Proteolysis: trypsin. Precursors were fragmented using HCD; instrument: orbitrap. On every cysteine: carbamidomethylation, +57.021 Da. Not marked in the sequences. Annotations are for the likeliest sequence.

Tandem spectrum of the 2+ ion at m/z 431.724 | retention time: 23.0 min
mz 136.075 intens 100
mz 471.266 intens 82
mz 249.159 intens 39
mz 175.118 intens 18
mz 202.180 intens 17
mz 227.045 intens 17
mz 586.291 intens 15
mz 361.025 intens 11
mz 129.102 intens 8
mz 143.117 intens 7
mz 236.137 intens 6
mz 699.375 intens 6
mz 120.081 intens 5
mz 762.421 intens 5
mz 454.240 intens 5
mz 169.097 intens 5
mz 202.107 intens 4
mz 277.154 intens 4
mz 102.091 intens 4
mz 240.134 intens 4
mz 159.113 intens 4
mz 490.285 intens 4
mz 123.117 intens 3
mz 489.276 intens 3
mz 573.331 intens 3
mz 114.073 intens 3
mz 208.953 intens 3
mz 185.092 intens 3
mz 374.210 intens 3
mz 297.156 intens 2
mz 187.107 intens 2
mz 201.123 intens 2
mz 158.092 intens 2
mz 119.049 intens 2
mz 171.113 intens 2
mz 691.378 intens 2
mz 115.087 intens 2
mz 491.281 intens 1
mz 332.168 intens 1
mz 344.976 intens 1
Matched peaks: 136.075 [immonium Y], 158.092 [y1-NH3], 169.097 [int(PA)], 175.118 [y1], 236.137 [y4++], 249.159 [a2], 277.154 [b2], 297.156 [int(PAQ)], 374.210 [y3], 454.240 [y4-NH3], 471.266 [y4], 586.291 [y5], 699.375 [y6]
ID: YLDPAQR (confident, 99%)
Elemental formula: C38H59N11O12; Backbone bonds with an ion: 5 of 6; Measured neutral mass: 861.433 Da; Order not fixed by the main ion series: A5-Q6